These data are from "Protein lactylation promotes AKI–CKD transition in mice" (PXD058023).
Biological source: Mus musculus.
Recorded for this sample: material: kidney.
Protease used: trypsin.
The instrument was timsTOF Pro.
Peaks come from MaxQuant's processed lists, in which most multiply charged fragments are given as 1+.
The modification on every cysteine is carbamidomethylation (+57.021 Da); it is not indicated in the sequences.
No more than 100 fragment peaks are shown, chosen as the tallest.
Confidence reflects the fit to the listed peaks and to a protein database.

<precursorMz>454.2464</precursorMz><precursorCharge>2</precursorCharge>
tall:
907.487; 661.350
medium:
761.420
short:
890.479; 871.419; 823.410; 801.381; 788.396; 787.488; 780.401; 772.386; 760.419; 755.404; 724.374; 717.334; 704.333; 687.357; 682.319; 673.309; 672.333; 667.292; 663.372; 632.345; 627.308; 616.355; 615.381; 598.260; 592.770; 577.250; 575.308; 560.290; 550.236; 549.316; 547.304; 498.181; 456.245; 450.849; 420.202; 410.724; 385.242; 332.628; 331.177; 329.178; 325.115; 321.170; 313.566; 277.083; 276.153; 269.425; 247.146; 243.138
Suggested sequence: FVNK(hib)GEK, 85%
Modified residues: hydroxyisobutyrylation on K4
Chemical formula: C41H66N10O13
Calculated mass: 906.4811 Da
Matched intensity: 60%
Backbone bonds with an ion: 5 of 6
From protein: H/ACA ribonucleoprotein complex subunit 2 (Nhp2, Q9CRB2)
Stretches of unproven order: E6-K7
Identified fragments: 247.15 is b2, 276.15 is y2, 331.18 is y5^2+, 547.30 is y4, 575.31 is b4, 632.35 is b5, 661.35 is y5, 760.42 is y6, 907.49 is p